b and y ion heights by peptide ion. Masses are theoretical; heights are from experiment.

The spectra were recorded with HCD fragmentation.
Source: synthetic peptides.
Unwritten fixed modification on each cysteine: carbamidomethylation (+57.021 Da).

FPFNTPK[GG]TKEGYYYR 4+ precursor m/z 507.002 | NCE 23
m_z 817.40 i 200 label y12++;
m_z 760.38 i 200 label y11++;
m_z 721.33 i 300 label y5+;
m_z 709.86 i 300 label y10++;
m_z 664.31 i 200 label y4+;
m_z 626.64 i 3000 label y14+++;
m_z 594.29 i 500 label y13+++;
m_z 508.92 i 300 label b12+++;
m_z 507.26 i 10000 label y11+++;
m_z 501.25 i 1100 label y3+;
m_z 454.57 i 100 label b11+++;
m_z 435.56 i 200 label b10+++;
m_z 338.18 i 200 label y2+;
m_z 245.13 i 200 label b2+

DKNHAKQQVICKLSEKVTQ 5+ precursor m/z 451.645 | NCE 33
m_z 950.48 i 312 label b8+;
m_z 932.54 i 1094 label y8+;
m_z 890.46 i 469 label b15++;
m_z 804.45 i 2344 label y7+;
m_z 782.42 i 469 label b13++;
m_z 694.36 i 938 label b6+;
m_z 691.36 i 5156 label y6+;
m_z 661.84 i 1094 label b11++;
m_z 652.87 i 625 label y11++;
m_z 636.68 i 781 label b16+++;
m_z 604.33 i 2812 label y5+;
m_z 603.33 i 4688 label y10++;
m_z 593.98 i 1094 label b15+++;
m_z 587.33 i 625 label y15+++;
m_z 581.82 i 2500 label b10++;
m_z 566.27 i 2344 label b5+;
m_z 563.65 i 469 label y14+++;
m_z 550.96 i 469 label b14+++;
m_z 546.79 i 6250 label y9++;
m_z 525.28 i 7188 label b9++;
m_z 521.95 i 625 label b13+++;
m_z 495.23 i 2344 label b4+;
m_z 478.27 i 312 label y12+++;
m_z 475.74 i 7969 label b8++;
m_z 475.29 i 1719 label y4+;
m_z 466.77 i 1250 label y8++;
m_z 411.71 i 5469 label b7++;
m_z 402.56 i 156 label y10+++;
m_z 388.22 i 625 label b10+++;
m_z 358.17 i 938 label b3+;
m_z 350.52 i 1094 label b9+++;
m_z 347.69 i 1875 label b6++;
m_z 347.19 i 625 label y3+;
m_z 346.18 i 469 label y6++;
m_z 317.50 i 625 label b8+++;
m_z 283.64 i 1094 label b5++;
m_z 274.81 i 625 label b7+++;
m_z 248.12 i 8438 label y2+;
m_z 244.13 i 1719 label b2+;
m_z 147.08 i 10000 label y1+

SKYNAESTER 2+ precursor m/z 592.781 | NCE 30
m_z 969.43 i 10000 label y8+;
m_z 806.36 i 4800 label y7+;
m_z 693.32 i 800 label b6+;
m_z 692.32 i 2500 label y6+;
m_z 621.28 i 1899 label y5+;
m_z 564.28 i 400 label b5+;
m_z 549.26 i 1700 label y9++;
m_z 493.24 i 500 label b4+;
m_z 492.24 i 1400 label y4+;
m_z 405.21 i 300 label y3+;
m_z 379.20 i 1500 label b3+;
m_z 216.13 i 4600 label b2+;
m_z 175.12 i 700 label y1+

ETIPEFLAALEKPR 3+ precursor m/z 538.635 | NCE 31
m_z 1173.66 i 200 label y10+;
m_z 1044.62 i 700 label y9+;
m_z 897.55 i 600 label y8+;
m_z 784.47 i 1600 label y7+;
m_z 713.43 i 1100 label y6+;
m_z 692.40 i 700 label y12++;
m_z 642.39 i 800 label y5+;
m_z 635.86 i 10000 label y11++;
m_z 587.33 i 1200 label y10++;
m_z 529.31 i 900 label y4+;
m_z 522.81 i 1700 label y9++;
m_z 449.28 i 300 label y8++;
m_z 400.27 i 600 label y3+;
m_z 392.74 i 300 label y7++;
m_z 357.22 i 200 label y6++;
m_z 321.70 i 200 label y5++;
m_z 272.17 i 500 label y2+;
m_z 231.10 i 1000 label b2+;
m_z 175.12 i 200 label y1+

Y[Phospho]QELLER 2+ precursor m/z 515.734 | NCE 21
m_z 856.35 i 600 label b6+;
m_z 727.31 i 1100 label b5+;
m_z 659.37 i 10000 label y5+;
m_z 614.22 i 1700 label b4+;
m_z 530.33 i 4199 label y4+;
m_z 501.14 i 2500 label b3+;
m_z 417.25 i 5000 label y3+;
m_z 394.22 i 800 label y6++;
m_z 372.10 i 6602 label b2+;
m_z 304.16 i 3601 label y2+;
m_z 175.12 i 2200 label y1+

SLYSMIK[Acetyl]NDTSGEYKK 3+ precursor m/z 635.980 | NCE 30
m_z 1324.67 i 800 label y11+;
m_z 1211.59 i 3000 label y10+;
m_z 1041.48 i 3101 label y9+;
m_z 927.44 i 900 label y8+;
m_z 853.41 i 10000 label y14++;
m_z 812.41 i 1400 label y7+;
m_z 771.88 i 6201 label y13++;
m_z 728.36 i 3201 label y12++;
m_z 711.37 i 1000 label y6+;
m_z 670.31 i 400 label b12++;
m_z 662.84 i 3501 label y11++;
m_z 624.34 i 600 label y5+;
m_z 606.30 i 2400 label y10++;
m_z 567.31 i 100 label y4+;
m_z 521.25 i 200 label y9++;
m_z 451.22 i 100 label b4+;
m_z 438.27 i 800 label y3+;
m_z 406.71 i 100 label y7++;
m_z 364.19 i 500 label b3+;
m_z 275.21 i 600 label y2+;
m_z 201.12 i 3799 label b2+;
m_z 147.11 i 1000 label y1+

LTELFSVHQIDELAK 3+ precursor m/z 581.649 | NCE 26
m_z 1286.67 i 200 label y11+;
m_z 1139.61 i 500 label y10+;
m_z 1052.57 i 300 label y9+;
m_z 953.51 i 1300 label y8+;
m_z 816.45 i 2700 label y7+;
m_z 815.43 i 6602 label y14++;
m_z 764.90 i 10000 label y13++;
m_z 700.38 i 4199 label y12++;
m_z 688.39 i 500 label y6+;
m_z 643.84 i 4099 label y11++;
m_z 575.30 i 300 label y5+;
m_z 570.31 i 2000 label y10++;
m_z 526.79 i 400 label y9++;
m_z 477.26 i 900 label y8++;
m_z 460.28 i 700 label y4+;
m_z 457.27 i 200 label b4+;
m_z 344.18 i 1000 label b3+;
m_z 331.23 i 300 label y3+;
m_z 218.15 i 400 label y2+;
m_z 215.14 i 2900 label b2+;
m_z 147.11 i 600 label y1+

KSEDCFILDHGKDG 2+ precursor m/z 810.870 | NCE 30
m_z 1492.64 i 1100 label y13+;
m_z 1405.61 i 700 label y12+;
m_z 1302.58 i 1200 label b11+;
m_z 1276.56 i 1200 label y11+;
m_z 1245.56 i 1600 label b10+;
m_z 1161.54 i 2600 label y10+;
m_z 1108.50 i 4399 label b9+;
m_z 1001.51 i 1200 label y9+;
m_z 993.47 i 2100 label b8+;
m_z 880.39 i 2600 label b7+;
m_z 854.44 i 2000 label y8+;
m_z 773.35 i 4299 label b13++;
m_z 767.30 i 1801 label b6+;
m_z 746.82 i 1500 label y13++;
m_z 741.35 i 4600 label y7+;
m_z 715.84 i 6602 label b12++;
m_z 703.31 i 600 label y12++;
m_z 651.79 i 1600 label b11++;
m_z 628.27 i 3601 label y6+;
m_z 623.28 i 1100 label b10++;
m_z 620.23 i 800 label b5+;
m_z 513.24 i 10000 label y5+;
m_z 460.20 i 3899 label b4+;
m_z 376.18 i 5000 label y4+;
m_z 345.18 i 1000 label b3+;
m_z 319.16 i 2900 label y3+;
m_z 216.13 i 1200 label b2+

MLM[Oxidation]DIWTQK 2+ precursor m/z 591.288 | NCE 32
m_z 1050.53 i 2000 label y8+;
m_z 937.44 i 10000 label y7+;
m_z 907.41 i 100 label b7+;
m_z 790.41 i 7798 label y6+;
m_z 675.38 i 3201 label y5+;
m_z 620.28 i 800 label b5+;
m_z 562.30 i 6602 label y4+;
m_z 525.77 i 2700 label y8++;
m_z 507.19 i 2300 label b4+;
m_z 469.23 i 1200 label y7++;
m_z 392.17 i 1600 label b3+;
m_z 376.22 i 5601 label y3+;
m_z 275.17 i 1801 label y2+;
m_z 245.13 i 5400 label b2+;
m_z 147.11 i 2600 label y1+